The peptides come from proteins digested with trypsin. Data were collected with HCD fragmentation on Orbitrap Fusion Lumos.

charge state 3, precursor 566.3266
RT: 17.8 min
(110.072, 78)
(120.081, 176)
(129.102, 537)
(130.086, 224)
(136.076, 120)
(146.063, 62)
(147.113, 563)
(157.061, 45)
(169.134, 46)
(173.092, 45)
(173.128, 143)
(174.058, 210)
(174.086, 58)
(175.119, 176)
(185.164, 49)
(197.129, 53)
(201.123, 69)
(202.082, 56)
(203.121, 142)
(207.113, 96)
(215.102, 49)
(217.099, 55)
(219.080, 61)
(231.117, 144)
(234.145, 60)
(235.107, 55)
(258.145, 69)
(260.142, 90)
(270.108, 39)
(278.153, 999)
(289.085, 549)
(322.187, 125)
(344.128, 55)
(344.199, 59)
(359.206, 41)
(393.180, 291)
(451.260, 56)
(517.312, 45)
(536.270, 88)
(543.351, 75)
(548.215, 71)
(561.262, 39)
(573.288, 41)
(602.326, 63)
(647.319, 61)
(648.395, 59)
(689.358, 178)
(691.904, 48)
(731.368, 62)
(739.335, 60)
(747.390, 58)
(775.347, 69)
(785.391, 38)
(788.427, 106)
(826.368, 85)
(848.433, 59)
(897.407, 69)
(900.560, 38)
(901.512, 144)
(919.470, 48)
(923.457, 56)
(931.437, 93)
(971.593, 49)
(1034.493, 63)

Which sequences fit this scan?
NSLSPVQATQKPLVSK
Certainty: secure

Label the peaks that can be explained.
y1 (147.11) | y1-H2O (129.10) | y1-NH3 (130.09) | y5 (543.35) | y2 (234.15) | y12++ (648.40) | a2 (174.09) | b2 (202.08) | y9 (971.59) | y13++ (691.90) | y8 (900.56)

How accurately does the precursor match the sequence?
The mass error is +3.6 ppm, as the calculated m/z is 566.3246.

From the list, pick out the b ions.
b2.

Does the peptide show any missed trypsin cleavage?
It has none.